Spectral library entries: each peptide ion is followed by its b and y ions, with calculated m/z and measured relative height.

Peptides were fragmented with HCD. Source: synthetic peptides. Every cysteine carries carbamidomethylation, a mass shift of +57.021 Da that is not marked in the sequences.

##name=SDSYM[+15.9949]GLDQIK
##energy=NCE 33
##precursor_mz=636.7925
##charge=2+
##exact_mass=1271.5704
m/z height annotation
147.113 59.18 y1
203.066 46.68 b2
260.197 14.47 y2
290.098 27.00 b3
388.255 16.54 y3
410.715 7.35 y7++
453.162 6.40 b4
492.247 7.96 y8++
503.282 27.39 y4
616.366 10.56 y5
673.388 100.00 y6
820.423 63.28 y7
983.487 16.63 y8
1070.519 15.15 y9

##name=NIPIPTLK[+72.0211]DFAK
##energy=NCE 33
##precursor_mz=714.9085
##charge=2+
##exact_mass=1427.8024
m/z height annotation
147.113 6.49 y1
218.150 1.53 y2
228.134 17.07 b2
325.187 6.98 b3
365.218 3.90 y3
438.271 1.11 b4
480.245 4.64 y4
496.277 38.67 y8++
552.819 0.81 y9++
680.361 8.23 y5
793.445 10.13 y6
894.493 8.83 y7
991.546 100.00 y8
1104.630 3.98 y9
1201.683 41.58 y10

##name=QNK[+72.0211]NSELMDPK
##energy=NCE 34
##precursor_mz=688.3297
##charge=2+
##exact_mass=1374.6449
m/z height annotation
147.113 14.76 y1
243.109 2.53 b2
244.166 100.00 y2
359.193 4.06 y3
443.225 3.67 b3
490.233 3.00 y4
603.317 5.42 y5
732.360 1.88 y6
819.392 5.94 y7
933.435 7.51 y8
1133.551 1.93 y9

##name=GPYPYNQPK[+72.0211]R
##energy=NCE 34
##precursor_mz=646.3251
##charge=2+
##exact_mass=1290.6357
m/z height annotation
155.081 44.56 b2
175.119 8.94 y1
318.145 7.31 b3
415.198 0.96 b4
472.288 16.49 y3
487.756 24.04 y7++
569.288 1.22 y8++
578.261 0.91 b5
600.346 5.60 y4
714.389 20.53 y5
877.453 18.53 y6
974.505 100.00 y7
1137.569 14.42 y8

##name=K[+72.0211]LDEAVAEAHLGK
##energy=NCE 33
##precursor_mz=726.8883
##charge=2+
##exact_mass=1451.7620
m/z height annotation
147.113 22.64 y1
204.134 11.93 y2
314.207 34.16 b2
317.218 15.67 y3
429.234 41.21 b3
454.277 30.20 y4
525.314 21.50 y5
558.277 10.68 b4
570.288 2.40 y11++
626.830 2.00 y12++
629.314 9.87 b5
654.357 14.56 y6
725.394 55.37 y7
728.383 3.79 b6
824.462 38.87 y8
895.500 35.47 y9
928.462 2.55 b8
1024.542 25.24 y10
1136.558 4.30 b10
1139.569 100.00 y11
1249.642 3.17 b11
1252.653 21.98 y12

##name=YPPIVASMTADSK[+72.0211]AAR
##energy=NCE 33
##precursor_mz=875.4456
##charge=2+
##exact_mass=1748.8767
m/z height annotation
175.119 100.00 y1
246.156 21.37 y2
261.123 37.21 b2
358.176 24.43 b3
471.260 9.77 b4
604.341 39.67 y5
793.914 44.36 y15++
891.453 18.53 y8
1022.494 14.22 y9
1109.526 50.78 y10
1180.563 42.72 y11
1279.631 49.41 y12
1392.715 14.21 y13
1489.768 92.24 y14

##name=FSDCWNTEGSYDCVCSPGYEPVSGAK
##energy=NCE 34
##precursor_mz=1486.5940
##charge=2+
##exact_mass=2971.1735
m/z height annotation
218.150 7.43 y2
275.171 9.95 y3
362.203 34.62 y4
558.325 100.00 y6
687.367 23.44 y7
907.452 11.30 y9
1004.505 86.96 y10
1091.537 26.39 y11
1251.567 10.39 y12

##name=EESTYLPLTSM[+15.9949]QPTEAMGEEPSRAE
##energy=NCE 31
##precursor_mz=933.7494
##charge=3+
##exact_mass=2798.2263
m/z height annotation
148.060 3.39 y1
259.092 23.03 b2
280.145 7.53 y5++
346.124 7.79 b3
409.188 0.69 y7++
447.172 2.03 b4
462.231 6.49 y4
559.283 100.00 y5
610.235 11.65 b5
688.326 48.95 y6
702.309 16.09 y13++
723.320 14.82 b6
766.338 5.76 y14++
817.369 19.52 y7
820.372 6.46 b7
874.390 76.12 y8
990.438 0.71 y18++
1005.431 23.38 y9
1038.964 29.15 y19++
1076.468 23.25 y10
1095.506 6.48 y20++
1121.536 0.76 b10
1205.510 10.05 y11
1268.572 5.96 b11
1306.558 8.79 y12
1396.630 16.80 b12
1403.611 61.47 y13
1531.669 6.40 y14
1765.737 0.90 y16

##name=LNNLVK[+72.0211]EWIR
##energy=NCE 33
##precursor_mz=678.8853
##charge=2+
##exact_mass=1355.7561
m/z height annotation
175.119 79.15 y1
228.134 63.23 b2
288.203 19.38 y2
342.177 46.34 b3
455.261 8.62 b4
474.282 13.21 y3
603.325 27.71 y4
803.441 87.35 y5
902.509 100.00 y6
1015.594 48.32 y7
1129.636 43.70 y8
1243.679 11.42 y9

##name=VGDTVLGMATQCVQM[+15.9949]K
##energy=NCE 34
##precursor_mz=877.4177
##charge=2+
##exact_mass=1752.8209
m/z height annotation
147.113 100.00 y1
157.097 39.28 b2
272.124 64.94 b3
294.148 30.88 y2
373.172 91.70 b4
422.207 33.18 y3
472.240 35.84 b5
1169.511 27.73 y10
1282.595 47.39 y11

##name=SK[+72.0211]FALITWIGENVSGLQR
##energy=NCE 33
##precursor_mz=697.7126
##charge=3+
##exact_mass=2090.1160
m/z height annotation
175.119 7.82 y1
288.155 14.95 b2
303.178 4.31 y2
416.262 1.70 y3
435.224 10.17 b3
473.283 15.45 y4
480.249 0.82 y9++
506.261 13.49 b4
560.315 47.49 y5
619.345 15.16 b5
659.383 12.81 y6
732.429 7.52 b6
773.426 21.77 y7
833.477 8.89 b7
902.469 11.07 y8
959.490 100.00 y9
1002.549 2.49 y17++
1019.556 2.13 b8
1072.575 17.70 y10
1258.654 3.77 y11
1359.702 1.93 y12